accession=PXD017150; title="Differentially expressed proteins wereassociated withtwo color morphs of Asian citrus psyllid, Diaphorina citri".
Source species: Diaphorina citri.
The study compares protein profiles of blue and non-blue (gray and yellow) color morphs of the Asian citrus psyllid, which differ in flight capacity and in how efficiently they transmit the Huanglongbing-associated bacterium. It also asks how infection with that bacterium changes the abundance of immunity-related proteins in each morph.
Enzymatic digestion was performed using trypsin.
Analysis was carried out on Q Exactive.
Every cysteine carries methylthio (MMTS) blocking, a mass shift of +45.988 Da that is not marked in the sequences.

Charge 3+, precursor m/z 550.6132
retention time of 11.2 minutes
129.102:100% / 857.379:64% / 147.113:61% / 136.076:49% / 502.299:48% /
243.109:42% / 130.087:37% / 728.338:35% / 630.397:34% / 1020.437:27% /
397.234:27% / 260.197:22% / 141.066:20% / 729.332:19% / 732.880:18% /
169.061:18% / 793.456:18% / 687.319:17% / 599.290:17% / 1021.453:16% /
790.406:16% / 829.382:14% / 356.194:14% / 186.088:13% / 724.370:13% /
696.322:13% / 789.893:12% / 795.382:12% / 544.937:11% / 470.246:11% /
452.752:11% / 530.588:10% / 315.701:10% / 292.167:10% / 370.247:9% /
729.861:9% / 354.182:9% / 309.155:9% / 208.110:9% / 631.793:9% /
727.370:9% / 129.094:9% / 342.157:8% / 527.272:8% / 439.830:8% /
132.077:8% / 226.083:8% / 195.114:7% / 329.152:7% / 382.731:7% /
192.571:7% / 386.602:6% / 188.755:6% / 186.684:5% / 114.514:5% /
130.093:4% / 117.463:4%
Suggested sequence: ANQREEEYKNQIK [99%]
Modified residues: none
Molecular formula: C69H112N22O25
Calculated monoisotopic mass: 1648.8169 Da
Precursor mass error: +0.5 ppm
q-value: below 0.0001
Protein match: Eukaryotic translation initiation factor 5B isoform X1 (LOC103506877, A0A3Q0IMY8)
Location: 587-599
Protein's organism: Diaphorina citri
Observed mass: 1648.818 Da
Fragment ions: y1-H2O (129.102); y1-NH3 (130.087); imm Y (136.076); y1 (147.113); b2-NH3 (169.061); b2 (186.088); int NQ (243.109); y2 (260.197); int YK (292.167); y5++ (315.701); int NQI (356.194); y3-H2O (370.247); y6++ (397.234); y7-H2O++ (452.752); b4 (470.246); y4 (502.299); precursor-NH3+++ (544.937); b5 (599.290); y5 (630.397); b10++ (631.793); b11-NH3++ (687.319); y11-NH3++ (724.370); b6 (728.338); y11++ (732.880); y12++ (789.893); y6 (793.456); a7 (829.382); b7 (857.379); b8 (1020.437)